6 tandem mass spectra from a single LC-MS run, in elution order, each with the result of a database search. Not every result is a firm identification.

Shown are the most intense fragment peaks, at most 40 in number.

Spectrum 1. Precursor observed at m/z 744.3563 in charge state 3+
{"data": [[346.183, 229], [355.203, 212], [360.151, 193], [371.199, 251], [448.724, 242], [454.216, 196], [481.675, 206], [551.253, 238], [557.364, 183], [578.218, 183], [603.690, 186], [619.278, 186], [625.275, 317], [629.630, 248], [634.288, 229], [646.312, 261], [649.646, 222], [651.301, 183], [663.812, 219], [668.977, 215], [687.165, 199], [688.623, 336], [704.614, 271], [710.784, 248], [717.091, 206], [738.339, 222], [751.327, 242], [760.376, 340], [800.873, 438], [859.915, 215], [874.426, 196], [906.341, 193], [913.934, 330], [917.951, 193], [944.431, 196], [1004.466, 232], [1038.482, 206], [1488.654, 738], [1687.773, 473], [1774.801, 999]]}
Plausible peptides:
#1 GVATQSSLYGDGQAHNAIDGNR - 90%
Share of listed intensity explained: 29% | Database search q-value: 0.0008
Identified fragments: {"346.183": "y3", "448.724": "y8++", "625.275": "y12-H2O++", "634.288": "y12++", "738.339": "p-H2O+++", "800.873": "y15++", "1687.773": "y16", "1774.801": "y17"}

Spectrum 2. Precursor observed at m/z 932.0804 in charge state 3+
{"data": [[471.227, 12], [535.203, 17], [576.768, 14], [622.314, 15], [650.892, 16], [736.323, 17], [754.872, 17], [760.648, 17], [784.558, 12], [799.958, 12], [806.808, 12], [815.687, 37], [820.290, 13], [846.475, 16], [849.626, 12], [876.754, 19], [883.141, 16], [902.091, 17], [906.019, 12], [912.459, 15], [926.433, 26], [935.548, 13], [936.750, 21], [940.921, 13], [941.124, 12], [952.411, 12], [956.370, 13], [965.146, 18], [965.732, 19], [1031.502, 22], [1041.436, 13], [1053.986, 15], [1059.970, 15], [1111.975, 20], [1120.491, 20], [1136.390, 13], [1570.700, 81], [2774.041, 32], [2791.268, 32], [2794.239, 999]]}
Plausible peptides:
#1 LGYHLDTDGHTC[Carbamidomethyl]TVSC[Carbamidomethyl]TEDLSGSLR - 60%
Identified fragments: {"471.227": "b4", "736.323": "b13++", "1120.491": "y10-NH3", "1570.700": "b14", "2794.239": "p"}

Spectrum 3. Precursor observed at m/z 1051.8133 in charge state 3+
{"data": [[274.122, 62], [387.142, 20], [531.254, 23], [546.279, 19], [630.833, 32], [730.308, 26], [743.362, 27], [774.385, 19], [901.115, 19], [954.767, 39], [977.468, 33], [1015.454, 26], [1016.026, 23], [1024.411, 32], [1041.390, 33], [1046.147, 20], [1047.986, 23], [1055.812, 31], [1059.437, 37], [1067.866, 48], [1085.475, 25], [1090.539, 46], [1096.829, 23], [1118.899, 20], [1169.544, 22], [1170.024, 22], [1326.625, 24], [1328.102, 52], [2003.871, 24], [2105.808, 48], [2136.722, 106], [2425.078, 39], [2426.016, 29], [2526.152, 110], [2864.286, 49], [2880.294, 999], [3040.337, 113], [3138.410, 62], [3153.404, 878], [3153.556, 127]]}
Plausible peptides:
#1 IC[Carbamidomethyl]PEQTSQDQFLC[Carbamidomethyl]GNDGIIYASAC[Carbamidomethyl]HLR - 90%
Share of listed intensity explained: 72% | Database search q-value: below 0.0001
Identified fragments: {"274.122": "b2", "630.833": "y11++", "743.362": "y6", "977.468": "y8", "1046.147": "p-NH3+++", "1047.986": "y18++", "1059.437": "b9", "1090.539": "y9", "1169.544": "y20++", "2425.078": "y21", "2526.152": "y22", "2880.294": "y25", "3040.337": "y26", "3153.404": "p"}

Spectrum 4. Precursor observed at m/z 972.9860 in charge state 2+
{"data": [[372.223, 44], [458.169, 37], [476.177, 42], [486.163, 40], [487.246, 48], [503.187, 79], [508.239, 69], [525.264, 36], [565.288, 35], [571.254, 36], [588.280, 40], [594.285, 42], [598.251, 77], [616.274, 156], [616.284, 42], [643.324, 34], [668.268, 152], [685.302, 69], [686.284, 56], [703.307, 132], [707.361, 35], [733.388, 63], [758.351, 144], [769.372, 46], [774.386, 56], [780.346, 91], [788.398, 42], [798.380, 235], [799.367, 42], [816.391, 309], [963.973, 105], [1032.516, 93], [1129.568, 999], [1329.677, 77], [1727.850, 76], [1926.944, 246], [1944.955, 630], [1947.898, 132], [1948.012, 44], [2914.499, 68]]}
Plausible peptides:
#1 QVDC[Carbamidomethyl]LSLPPAMFVDPQK - 99%
Share of listed intensity explained: 70% | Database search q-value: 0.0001
Identified fragments: {"372.223": "y3", "476.177": "internal DC[Carbamidomethyl]LS", "486.163": "b4-NH3", "487.246": "y4", "503.187": "b4", "565.288": "y10++", "588.280": "a5", "616.274": "b5", "643.324": "internal PPAMFV", "685.302": "b6-H2O", "686.284": "b6-NH3", "703.307": "b6", "733.388": "y6", "788.398": "a7", "798.380": "b7-H2O", "799.367": "b7-NH3", "816.391": "b7", "963.973": "p-H2O++", "1032.516": "y9", "1129.568": "y10", "1329.677": "y12", "1944.955": "p"}

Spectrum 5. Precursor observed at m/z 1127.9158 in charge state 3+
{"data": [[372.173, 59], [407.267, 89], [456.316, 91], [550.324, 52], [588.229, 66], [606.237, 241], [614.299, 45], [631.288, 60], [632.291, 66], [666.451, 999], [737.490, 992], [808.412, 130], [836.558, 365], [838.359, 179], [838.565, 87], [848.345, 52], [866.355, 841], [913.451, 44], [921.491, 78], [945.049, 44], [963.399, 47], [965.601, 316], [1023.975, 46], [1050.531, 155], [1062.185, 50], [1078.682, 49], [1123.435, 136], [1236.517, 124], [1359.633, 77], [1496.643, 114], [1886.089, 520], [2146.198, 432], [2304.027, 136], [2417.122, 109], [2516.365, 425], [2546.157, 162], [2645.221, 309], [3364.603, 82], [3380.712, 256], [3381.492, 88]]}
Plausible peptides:
#1 VEDFDPYPC[Carbamidomethyl]LPYPPIIEEELEVAPLPVLK - 90%
Share of listed intensity explained: 85% | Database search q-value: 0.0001
Identified fragments: {"372.173": "internal IEE", "407.267": "internal PLPV", "456.316": "y4", "550.324": "internal PPIIE", "588.229": "b5-H2O", "606.237": "b5", "631.288": "internal PYPC[Carbamidomethyl]L", "666.451": "y6", "737.490": "y7", "836.558": "y8", "838.359": "a7", "848.345": "b7-H2O", "866.355": "b7", "963.399": "b8", "965.601": "y9", "1078.682": "y10", "1123.435": "b9", "1236.517": "b10", "1496.643": "b12", "1886.089": "y17", "2146.198": "y19", "2304.027": "b19", "2417.122": "b20", "2516.365": "y22", "2546.157": "b21", "2645.221": "b22"}

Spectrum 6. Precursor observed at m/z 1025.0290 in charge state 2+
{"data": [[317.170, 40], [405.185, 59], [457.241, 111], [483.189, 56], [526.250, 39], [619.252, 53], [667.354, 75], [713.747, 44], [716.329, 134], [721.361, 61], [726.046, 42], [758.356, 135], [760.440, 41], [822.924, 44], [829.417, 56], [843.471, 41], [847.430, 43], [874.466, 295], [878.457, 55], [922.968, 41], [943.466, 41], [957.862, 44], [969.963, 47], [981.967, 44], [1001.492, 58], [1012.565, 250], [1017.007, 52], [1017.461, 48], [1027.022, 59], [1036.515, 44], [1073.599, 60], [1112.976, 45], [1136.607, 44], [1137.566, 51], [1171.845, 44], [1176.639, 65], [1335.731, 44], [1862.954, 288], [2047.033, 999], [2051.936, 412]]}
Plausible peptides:
#1 SVDPSMVLM[Oxidation]LLNYLYFK - 90%
Share of listed intensity explained: 26% | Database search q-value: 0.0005
Identified fragments: {"457.241": "y3", "667.354": "y10++", "716.329": "b7", "829.417": "b8", "847.430": "y6", "874.466": "y14++", "922.968": "y15-H2O++", "1073.599": "y8", "1862.954": "y15"}

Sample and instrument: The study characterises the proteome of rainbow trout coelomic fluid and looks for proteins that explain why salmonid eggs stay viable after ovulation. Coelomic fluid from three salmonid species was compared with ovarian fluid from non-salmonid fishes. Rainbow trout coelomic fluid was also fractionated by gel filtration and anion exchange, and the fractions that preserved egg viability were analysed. Protein cleavage by trypsin. The instrument was timsTOF Pro.